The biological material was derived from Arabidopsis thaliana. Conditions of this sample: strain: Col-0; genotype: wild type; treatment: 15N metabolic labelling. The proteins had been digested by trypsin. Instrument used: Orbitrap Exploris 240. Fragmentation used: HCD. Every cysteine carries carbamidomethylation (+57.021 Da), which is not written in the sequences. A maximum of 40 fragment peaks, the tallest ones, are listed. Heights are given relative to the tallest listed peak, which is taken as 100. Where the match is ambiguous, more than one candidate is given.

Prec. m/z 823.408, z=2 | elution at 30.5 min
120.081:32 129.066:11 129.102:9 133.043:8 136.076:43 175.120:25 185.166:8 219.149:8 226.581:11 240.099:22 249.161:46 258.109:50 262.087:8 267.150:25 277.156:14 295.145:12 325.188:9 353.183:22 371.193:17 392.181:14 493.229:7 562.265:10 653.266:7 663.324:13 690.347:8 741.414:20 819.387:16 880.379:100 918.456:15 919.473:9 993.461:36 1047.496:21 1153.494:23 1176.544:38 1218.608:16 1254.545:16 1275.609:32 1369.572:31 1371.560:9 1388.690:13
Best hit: EQIVEEVEEEEKR
Conf.: 99%
Mods: none
Chemical formula: C68H112N18O29
Theoretical neutral mass: 1644.7843 Da
Intensity explained: 33%
Backbone bonds with an ion: 8 of 12
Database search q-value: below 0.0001
Precursor neutral mass: 1644.801 Da
Peak labels: 175.120 (y1) | 240.099 (b2-H2O) | 258.109 (b2) | 353.183 (b3-H2O) | 371.193 (b3) | 690.347 (y5) | 819.387 (y6) | 918.456 (y7) | 1047.496 (y8) | 1176.544 (y9) | 1275.609 (y10) | 1388.690 (y11)
Looks chimeric with: IYDTCIGCTQCVR, charge 2, m/z 823.36; its peaks: 277.156 (b2) | 392.181 (b3) | 493.229 (b4) | 653.266 (b5) | 663.324 (y5) | 880.379 (y7) | 993.461 (y8) | 1153.494 (y9) | 1254.545 (y10) | 1369.572 (y11)